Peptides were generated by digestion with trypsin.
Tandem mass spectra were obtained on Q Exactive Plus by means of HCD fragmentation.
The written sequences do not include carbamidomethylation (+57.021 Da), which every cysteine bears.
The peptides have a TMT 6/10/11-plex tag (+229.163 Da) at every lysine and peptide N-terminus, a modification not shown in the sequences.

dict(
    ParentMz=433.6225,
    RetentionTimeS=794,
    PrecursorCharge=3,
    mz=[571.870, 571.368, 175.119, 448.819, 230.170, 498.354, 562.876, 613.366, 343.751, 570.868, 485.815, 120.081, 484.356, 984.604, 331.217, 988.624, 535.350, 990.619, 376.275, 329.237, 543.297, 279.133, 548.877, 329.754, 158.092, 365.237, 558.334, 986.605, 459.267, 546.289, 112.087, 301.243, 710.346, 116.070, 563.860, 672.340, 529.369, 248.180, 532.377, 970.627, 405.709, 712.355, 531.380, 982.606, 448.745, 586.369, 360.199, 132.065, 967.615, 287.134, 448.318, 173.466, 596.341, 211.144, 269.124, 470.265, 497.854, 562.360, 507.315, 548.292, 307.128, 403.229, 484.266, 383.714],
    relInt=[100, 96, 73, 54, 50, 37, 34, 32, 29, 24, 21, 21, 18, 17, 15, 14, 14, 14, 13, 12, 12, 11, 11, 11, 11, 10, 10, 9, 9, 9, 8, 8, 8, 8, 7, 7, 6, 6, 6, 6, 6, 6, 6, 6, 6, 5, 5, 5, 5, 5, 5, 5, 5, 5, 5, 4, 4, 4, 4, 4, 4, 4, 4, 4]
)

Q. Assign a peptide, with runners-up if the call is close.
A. VKPLVER
Confidence in the match: very strong

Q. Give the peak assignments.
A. y1+ = 175.12 | b4++ = 448.82 | whole tag = 230.17 | b5++ = 498.35 | b6++ = 562.88 | y5+ = 613.37 | b2++ = 343.75 | y6++ = 485.82 | b1+ = 329.24 | y1-NH3+ = 158.09 | immonium R-NH3 = 112.09 | a1+ = 301.24 | y6+ = 970.63 | y2-NH3+ = 287.13 | y5-NH3+ = 596.34 | y3+ = 403.23

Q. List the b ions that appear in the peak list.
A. b1, b2, b4, b5 and b6.

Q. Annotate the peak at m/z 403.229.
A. m/z 403.229 is due to y3+, that is, the last 3 residues (VER), charge 1+.